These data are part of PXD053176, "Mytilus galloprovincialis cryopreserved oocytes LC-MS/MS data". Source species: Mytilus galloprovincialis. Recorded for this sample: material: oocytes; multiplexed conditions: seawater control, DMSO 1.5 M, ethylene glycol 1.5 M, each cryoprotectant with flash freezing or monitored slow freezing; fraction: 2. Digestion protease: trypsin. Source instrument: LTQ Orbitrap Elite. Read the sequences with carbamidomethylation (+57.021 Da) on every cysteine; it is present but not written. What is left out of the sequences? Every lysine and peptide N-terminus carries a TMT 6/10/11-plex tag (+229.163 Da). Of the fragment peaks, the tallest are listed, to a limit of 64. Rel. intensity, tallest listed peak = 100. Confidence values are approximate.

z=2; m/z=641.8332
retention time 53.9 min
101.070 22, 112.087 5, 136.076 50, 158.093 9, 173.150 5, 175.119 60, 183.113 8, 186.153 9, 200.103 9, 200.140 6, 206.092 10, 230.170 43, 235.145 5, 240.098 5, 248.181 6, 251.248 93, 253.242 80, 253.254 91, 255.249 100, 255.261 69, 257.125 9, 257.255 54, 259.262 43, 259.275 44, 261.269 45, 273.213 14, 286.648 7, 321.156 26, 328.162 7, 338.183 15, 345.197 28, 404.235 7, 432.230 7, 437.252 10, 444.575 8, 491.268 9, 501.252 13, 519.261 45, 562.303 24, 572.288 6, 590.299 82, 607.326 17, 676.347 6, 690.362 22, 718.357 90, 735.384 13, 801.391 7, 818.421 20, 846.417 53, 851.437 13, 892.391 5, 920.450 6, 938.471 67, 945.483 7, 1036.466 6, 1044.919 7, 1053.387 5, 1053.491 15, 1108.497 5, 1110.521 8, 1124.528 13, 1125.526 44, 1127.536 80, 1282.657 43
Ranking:
#1 DSSAQQVYR - almost certain
Modified residues: only the fixed ones; Molecular formula: C51[13C]4H88N15[15N]O19; Calculated mass: 1281.6516 Da; Precursor error: +0.2 ppm; Cleavages seen: 8 of 8; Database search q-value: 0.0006; Protein's organism: Mytilus galloprovincialis; Order not fixed by the main ion series: none
Assignments:
Imm-Q: 101.070
Imm-R-NH3: 112.087
Imm-Y: 136.076
y1-NH3: 158.093
y1: 175.119
cleaved tag: 230.170
y2-NH3: 321.156
int. AQQ: 328.162
y2: 338.183
b1: 345.197
a2: 404.235
b2: 432.230
y3: 437.252
a3: 491.268
b3-H2O: 501.252
b3: 519.261
a4: 562.303
b4-H2O: 572.288
b4: 590.299
y5-NH3: 676.347
a5: 690.362
b5: 718.357
a6: 818.421
b6: 846.417
y7: 851.437
y8-H2O: 920.450
y8: 938.471
b7: 945.483
precursor: 1282.657